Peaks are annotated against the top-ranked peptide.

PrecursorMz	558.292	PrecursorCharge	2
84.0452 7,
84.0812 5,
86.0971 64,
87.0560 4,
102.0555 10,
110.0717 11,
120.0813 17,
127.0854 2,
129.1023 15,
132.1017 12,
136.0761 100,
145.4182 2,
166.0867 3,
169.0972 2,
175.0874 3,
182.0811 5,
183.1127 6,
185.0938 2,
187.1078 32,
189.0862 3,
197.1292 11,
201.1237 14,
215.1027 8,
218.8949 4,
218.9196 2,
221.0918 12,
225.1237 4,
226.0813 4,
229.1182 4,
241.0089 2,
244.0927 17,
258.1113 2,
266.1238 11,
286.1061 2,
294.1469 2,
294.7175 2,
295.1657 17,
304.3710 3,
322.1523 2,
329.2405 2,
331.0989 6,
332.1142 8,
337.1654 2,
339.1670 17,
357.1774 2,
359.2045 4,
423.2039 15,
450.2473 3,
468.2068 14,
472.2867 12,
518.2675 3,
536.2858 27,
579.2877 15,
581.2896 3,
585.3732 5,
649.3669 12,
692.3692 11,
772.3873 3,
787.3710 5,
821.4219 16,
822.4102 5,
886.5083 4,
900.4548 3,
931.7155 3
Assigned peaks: immonium E-H2O at 84.0452; immonium L/I at 86.0971; immonium E at 102.0555; immonium H at 110.0717; y1 at 132.1017; immonium Y at 136.0761; b2 at 266.1238; y2 at 295.1657; b3 at 337.1654; b4 at 450.2473; b5 at 579.2877; b6 at 692.3692; b7 at 821.4219
Peptide call: HQALELEYL (98%)
Molecular formula: C51H78N12O16 | Theoretical neutral mass: 1114.5659 Da | Intensity explained: 44% | Protein match: Protein phosphatase EYA4 (EYA4, O95677) | Organism: Homo sapiens | Observed mass: 1114.569 Da | Order not shown by the fragments: H1-Q2

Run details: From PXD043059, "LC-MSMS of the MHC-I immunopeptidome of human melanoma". Taxon: Homo sapiens. Conditions of this sample: extract: MHC class I immunoprecipitated peptides. Protease: none. Acquisition instrument: orbitrap.